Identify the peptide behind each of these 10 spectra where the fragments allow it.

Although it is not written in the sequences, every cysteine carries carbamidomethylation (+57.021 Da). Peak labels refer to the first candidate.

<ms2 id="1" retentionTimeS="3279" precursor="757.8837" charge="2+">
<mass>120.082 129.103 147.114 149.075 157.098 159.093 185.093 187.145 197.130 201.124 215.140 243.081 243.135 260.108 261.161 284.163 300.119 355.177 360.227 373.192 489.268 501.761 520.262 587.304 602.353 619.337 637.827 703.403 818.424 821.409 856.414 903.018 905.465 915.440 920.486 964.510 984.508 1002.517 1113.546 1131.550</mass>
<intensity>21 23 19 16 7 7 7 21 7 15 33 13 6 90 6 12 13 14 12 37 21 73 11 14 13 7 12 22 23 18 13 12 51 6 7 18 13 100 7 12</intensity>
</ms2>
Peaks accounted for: 147.114 y1+, 360.227 y3+, 489.268 y4+, 602.353 y5+, 703.403 y6+, 818.424 y7+, 905.465 y8+, 1002.517 y9+, 501.761 y9++, 1131.550 y10+, 129.103 y1-H2O+, 984.508 y9-H2O+, 1113.546 y10-H2O+, 157.098 internal PS-CO, 185.093 internal PS, 187.145 internal TI-CO, 197.130 internal TI-H2O, 215.140 internal TI, 243.135 internal IE, 300.119 internal PSD
Possible peptides:
1) [Acetyl]-LEVEPSDTIENVK [0.90]
Error: +1.1 ppm
Bond coverage: 9 of 12

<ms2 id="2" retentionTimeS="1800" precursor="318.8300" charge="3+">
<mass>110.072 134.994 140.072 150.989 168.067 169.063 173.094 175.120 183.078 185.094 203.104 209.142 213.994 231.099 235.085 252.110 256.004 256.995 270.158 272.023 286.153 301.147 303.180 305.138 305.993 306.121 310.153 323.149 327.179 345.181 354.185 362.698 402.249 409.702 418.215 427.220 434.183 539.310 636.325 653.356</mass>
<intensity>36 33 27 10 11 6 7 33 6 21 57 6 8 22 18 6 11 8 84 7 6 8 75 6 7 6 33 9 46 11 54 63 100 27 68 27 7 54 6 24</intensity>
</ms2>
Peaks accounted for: 175.120 y1+, 303.180 y2+, 402.249 y3+, 539.310 y4+, 270.158 y4++, 653.356 y5+, 327.179 y5++, 362.698 y6++, 427.220 y7++, 231.099 b2+, 286.153 y2-NH3+, 636.325 y5-NH3+, 354.185 y6-NH3++, 418.215 y7-H2O++, 203.104 a2+, 252.110 internal NH, 323.149 internal ANH, 110.072 imm(H)
Possible peptides:
1) TEANHVQR [0.90]
Error: +0.3 ppm
Bond coverage: 7 of 7

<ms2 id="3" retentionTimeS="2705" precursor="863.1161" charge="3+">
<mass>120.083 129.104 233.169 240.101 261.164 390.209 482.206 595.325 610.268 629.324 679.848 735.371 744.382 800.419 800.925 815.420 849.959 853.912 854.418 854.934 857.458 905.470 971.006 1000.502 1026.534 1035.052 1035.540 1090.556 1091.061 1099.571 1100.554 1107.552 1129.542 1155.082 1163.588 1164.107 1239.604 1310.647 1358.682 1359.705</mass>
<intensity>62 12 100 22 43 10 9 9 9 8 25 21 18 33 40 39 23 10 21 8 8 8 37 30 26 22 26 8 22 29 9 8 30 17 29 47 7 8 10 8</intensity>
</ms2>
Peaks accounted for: 1359.705 y11+, 744.382 y12++, 800.925 y13++, 1035.540 y17++, 1099.571 y18++, 1164.107 y19++, 261.164 b2+, 390.209 b3+, 1100.554 b9+, 735.371 y12-H2O++, 905.470 y15-H2O++, 1026.534 y17-H2O++, 1090.556 y18-H2O++, 1091.061 y18-NH3++, 1155.082 y19-H2O++, 233.169 a2+, 857.458 parent-NH3+++, 120.083 imm(F)
Possible peptides:
1) FLEQQNQVLQTKWELLQQVNT [0.90]
Error: -6.8 ppm
Bond coverage: 6 of 20

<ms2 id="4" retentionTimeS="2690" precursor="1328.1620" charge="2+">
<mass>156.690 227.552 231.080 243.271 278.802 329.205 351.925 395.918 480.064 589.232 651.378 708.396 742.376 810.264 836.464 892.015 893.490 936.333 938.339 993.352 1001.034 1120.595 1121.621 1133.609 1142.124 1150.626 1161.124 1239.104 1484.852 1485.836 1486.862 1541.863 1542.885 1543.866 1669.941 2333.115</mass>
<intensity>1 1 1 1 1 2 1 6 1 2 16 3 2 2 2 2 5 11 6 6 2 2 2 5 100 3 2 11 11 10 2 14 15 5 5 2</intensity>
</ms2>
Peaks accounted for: 1120.595 y12+
Possible peptides:
1) [Acetyl]-SSRGPMTGGIQGPGPINIGAGGPPQGPR [0.60]

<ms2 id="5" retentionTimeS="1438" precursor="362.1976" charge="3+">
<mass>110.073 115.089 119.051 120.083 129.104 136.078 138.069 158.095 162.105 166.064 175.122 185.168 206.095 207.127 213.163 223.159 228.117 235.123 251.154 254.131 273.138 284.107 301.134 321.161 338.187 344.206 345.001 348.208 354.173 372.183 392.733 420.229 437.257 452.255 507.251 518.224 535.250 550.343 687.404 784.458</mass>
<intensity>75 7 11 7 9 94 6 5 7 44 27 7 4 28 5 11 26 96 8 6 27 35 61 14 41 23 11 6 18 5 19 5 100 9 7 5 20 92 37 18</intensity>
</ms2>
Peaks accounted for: 175.122 y1+, 338.187 y2+, 437.257 y3+, 550.343 y4+, 687.404 y5+, 344.206 y5++, 784.458 y6+, 392.733 y6++, 301.134 b2+, 535.250 b4+, 158.095 y1-NH3+, 321.161 y2-NH3+, 420.229 y3-NH3+, 273.138 a2+, 507.251 a4+, 185.168 internal IV-CO, 207.127 internal HP-CO, 213.163 internal IV, 223.159 internal HI-CO, 235.123 internal HP, 251.154 internal HI, 348.208 internal PHI, 372.183 internal HPH, 110.073 imm(H), 136.078 imm(Y)
Possible peptides:
1) YHPHIVYR [0.99]
Error: +8.8 ppm
Bond coverage: 6 of 7

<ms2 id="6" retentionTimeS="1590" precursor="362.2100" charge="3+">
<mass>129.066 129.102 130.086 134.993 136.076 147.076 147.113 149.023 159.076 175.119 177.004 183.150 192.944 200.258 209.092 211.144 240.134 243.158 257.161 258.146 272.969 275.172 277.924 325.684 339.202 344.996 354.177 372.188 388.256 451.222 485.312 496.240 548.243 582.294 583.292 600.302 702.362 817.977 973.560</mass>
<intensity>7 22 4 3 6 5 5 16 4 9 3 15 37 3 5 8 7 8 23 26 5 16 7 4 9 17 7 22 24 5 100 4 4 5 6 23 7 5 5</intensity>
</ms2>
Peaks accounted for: 147.113 y1+, 129.102 y1-H2O+, 130.086 y1-NH3+
Possible peptides:
1) [Acetyl]-ELVTDPIKK [0.40]
2) IENLEPLQK isolated at M+1 [0.30]

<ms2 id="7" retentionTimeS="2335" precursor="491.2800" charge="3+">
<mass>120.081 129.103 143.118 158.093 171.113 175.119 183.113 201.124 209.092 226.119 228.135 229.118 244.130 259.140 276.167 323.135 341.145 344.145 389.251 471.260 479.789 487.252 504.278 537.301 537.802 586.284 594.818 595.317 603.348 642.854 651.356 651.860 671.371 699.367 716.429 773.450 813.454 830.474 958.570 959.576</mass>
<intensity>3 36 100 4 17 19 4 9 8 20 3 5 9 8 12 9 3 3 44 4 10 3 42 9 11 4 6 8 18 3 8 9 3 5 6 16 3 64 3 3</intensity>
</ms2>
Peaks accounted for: 175.119 y1+, 276.167 y2+, 389.251 y3+, 504.278 y4+, 603.348 y5+, 716.429 y6+, 773.450 y7+, 830.474 y8+, 958.570 y9+, 479.789 y9++, 537.301 y10++, 594.818 y11++, 651.356 y12++, 171.113 b2+, 699.367 b7+, 158.093 y1-NH3+, 259.140 y2-NH3+, 487.252 y4-NH3+, 244.130 y4-NH3++, 813.454 y8-NH3+, 143.118 a2+, 671.371 a7+, 201.124 internal LD-CO, 228.135 internal GGL, 229.118 internal LD, 344.145 internal LDD, 537.802 y10++ isotope, 595.317 y11++ isotope, 651.860 y12++ isotope, 959.576 y9+ isotope
Possible peptides:
1) GILDDKGGLVDITR [0.90]
Error: +9.5 ppm
Bond coverage: 12 of 13

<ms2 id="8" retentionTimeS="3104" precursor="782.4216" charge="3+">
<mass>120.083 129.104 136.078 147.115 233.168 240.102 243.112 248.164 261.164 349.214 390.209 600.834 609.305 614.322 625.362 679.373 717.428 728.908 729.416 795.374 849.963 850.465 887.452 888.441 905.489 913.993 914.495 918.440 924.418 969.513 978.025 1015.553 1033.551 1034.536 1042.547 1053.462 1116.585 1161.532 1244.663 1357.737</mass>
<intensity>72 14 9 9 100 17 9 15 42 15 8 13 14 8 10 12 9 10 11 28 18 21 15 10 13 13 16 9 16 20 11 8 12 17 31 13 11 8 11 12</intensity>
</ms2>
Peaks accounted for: 887.452 y7+, 1015.553 y8+, 1116.585 y9+, 729.416 y12++, 850.465 y14++, 914.495 y15++, 261.164 b2+, 390.209 b3+, 888.441 b7+, 614.322 y10-H2O++, 905.489 y15-H2O++, 1034.536 y17-NH3++, 969.513 b8-H2O+, 849.963 b14-NH3++, 233.168 a2+, 120.083 imm(F)
Possible peptides:
1) FLEQQNKVLETKWALLQEQ [0.90]
Error: +0.1 ppm
Bond coverage: 8 of 18

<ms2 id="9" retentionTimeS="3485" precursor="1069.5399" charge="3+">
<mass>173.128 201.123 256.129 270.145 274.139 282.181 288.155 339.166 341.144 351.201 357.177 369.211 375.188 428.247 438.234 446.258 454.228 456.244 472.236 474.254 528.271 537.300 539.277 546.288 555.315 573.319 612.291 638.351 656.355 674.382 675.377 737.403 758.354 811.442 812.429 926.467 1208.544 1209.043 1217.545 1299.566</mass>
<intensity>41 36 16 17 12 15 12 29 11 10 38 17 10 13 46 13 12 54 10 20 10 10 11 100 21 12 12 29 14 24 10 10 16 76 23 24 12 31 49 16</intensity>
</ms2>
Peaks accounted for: 546.288 y5+, 811.442 y7+, 926.467 y8+, 201.123 b2+, 288.155 b3+, 375.188 b4+, 474.254 b5+, 573.319 b6+, 528.271 y5-H2O+, 270.145 b3-H2O+, 357.177 b4-H2O+, 456.244 b5-H2O+, 555.315 b6-H2O+, 656.355 b7-H2O+, 173.128 a2+, 446.258 a5+, 256.129 internal SSV-H2O, 274.139 internal SSV, 472.236 internal PSSSL
Possible peptides:
1) SLSSVVTVPSSSLGTQTYICNVN[Deamidated]HKPSNTK [0.90]
Error: +1.7 ppm
Bond coverage: 8 of 29

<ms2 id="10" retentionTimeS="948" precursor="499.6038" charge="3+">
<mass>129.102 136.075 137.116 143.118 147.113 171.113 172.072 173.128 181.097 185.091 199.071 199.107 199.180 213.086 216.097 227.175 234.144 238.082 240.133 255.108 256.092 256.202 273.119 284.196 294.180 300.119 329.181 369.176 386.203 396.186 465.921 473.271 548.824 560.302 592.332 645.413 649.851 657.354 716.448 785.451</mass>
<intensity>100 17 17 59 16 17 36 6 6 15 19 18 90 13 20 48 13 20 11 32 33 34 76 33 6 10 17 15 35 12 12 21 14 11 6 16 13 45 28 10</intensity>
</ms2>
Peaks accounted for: 147.113 y1+, 234.144 y2+, 473.271 y5+, 560.302 y6+, 657.354 y7+, 329.181 y7++, 785.451 y8+, 548.824 y11++, 592.332 y12++, 649.851 y13++, 465.921 y14+++, 199.107 b2+, 129.102 y1-H2O+, 181.097 b2-H2O+, 171.113 a2+, 240.133 internal PAA, 300.119 internal PDS
Possible peptides:
1) TPDSPTIKPSPAASK [0.99]
Error: +0.9 ppm
Bond coverage: 10 of 14

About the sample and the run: Sample organism: Homo sapiens. Fragmentation used: HCD.